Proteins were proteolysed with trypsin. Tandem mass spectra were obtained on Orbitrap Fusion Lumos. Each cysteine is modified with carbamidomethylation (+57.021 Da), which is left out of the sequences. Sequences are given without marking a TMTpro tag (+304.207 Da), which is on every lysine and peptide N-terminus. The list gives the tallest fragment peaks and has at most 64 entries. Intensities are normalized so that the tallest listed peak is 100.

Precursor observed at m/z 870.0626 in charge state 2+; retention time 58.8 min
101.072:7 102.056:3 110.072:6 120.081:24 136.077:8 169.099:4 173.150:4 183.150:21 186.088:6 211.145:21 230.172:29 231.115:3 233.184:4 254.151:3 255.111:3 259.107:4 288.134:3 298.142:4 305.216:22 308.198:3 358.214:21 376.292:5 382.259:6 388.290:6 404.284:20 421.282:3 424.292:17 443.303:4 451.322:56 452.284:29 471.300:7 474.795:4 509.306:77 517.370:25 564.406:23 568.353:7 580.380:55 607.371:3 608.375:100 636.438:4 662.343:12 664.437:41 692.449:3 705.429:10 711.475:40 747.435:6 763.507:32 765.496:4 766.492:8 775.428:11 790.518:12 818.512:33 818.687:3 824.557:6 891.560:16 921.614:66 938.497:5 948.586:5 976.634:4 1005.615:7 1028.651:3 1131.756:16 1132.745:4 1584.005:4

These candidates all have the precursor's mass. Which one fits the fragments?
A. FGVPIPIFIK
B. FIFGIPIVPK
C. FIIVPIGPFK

Chosen: A (FGVPIPIFIK). b and y ions that find a matching peak: 12 for A, 2 for B and 2 for C.

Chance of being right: 99%
Matched peaks:
451.322  y1+
564.406  y2+
711.475  y3+
824.557  y4+
921.614  y5+
1131.756  y7+
452.284  b1+
509.306  b2+
608.375  b3+
705.429  b4+
818.512  b5+
1028.651  b7+
424.292  a1+
580.380  a3+
790.518  a5+
183.150  PI-CO internal
211.145  PI internal
254.151  GVP internal
308.198  PIP internal
358.214  PIF internal
421.282  PIPI internal
471.300  IPIF internal
568.353  PIPIF internal
120.081  imm F
305.216  whole tag